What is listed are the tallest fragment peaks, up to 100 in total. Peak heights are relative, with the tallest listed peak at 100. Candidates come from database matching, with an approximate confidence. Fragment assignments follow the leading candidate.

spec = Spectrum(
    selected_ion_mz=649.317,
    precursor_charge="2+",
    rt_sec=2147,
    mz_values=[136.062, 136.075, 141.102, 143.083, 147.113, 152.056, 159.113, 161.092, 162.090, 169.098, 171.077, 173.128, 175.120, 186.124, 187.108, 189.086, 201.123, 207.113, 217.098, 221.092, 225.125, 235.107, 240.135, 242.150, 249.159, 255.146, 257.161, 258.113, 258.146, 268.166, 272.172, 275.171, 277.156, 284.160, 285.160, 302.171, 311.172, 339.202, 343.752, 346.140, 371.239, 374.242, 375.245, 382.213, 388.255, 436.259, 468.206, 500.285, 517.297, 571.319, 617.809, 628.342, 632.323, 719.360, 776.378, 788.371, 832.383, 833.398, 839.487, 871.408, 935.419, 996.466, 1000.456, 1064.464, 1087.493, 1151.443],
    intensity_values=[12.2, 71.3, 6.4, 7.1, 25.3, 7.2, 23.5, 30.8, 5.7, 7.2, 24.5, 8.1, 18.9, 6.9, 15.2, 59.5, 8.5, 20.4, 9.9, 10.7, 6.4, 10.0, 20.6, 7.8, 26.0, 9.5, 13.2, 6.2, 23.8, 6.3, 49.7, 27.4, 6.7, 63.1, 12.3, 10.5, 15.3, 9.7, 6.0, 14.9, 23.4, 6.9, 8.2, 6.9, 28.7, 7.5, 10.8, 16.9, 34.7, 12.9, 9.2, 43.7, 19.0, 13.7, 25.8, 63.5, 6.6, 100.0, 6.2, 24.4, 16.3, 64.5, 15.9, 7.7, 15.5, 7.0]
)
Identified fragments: y1 +K at 147.113; y2 +Q at 275.171; y3 +I at 388.255; y4 +E at 517.297; y5 +N[Deamidated] at 632.323; y6 +S at 719.360; y7 +G at 776.378; y8 +G at 833.398; y9 +Y at 996.466; b2 +TS at 189.086; b3 +I at 302.171; y2-H2O at 257.161; y2-NH3 at 258.146; b2-H2O at 171.077; b3-H2O at 284.160; a2 at 161.092; internal SI-CO at 173.128; internal SI at 201.123; internal YG at 221.092; internal IQ at 242.150; internal IY-CO at 249.159; internal IY at 277.156; immonium Y at 136.075
Hits: {"TSIYGGSN[Deamidated]EIQK": "99%"}
PTMs: deamidation on N8
Molecular formula: C55H88N14O22
Theoretical neutral mass: 1296.6198 Da
Bond coverage: 10 of 11
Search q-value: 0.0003
Source protein: Acyl-CoA dehydrogenase (Rmet_0944, Q1LPU6)
Protein positions: 379-390
Protein's organism: Cupriavidus metallidurans
Order not fixed by the main ion series: T1-S2

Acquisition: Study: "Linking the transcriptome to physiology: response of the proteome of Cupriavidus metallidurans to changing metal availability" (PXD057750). Sample species: Cupriavidus metallidurans CH34. Sample conditions: medium: Tris-buffered mineral salt medium with sodium gluconate. Protein digestion was performed with trypsin. Instrument used: Orbitrap Exploris 480. Fragmentation used: HCD.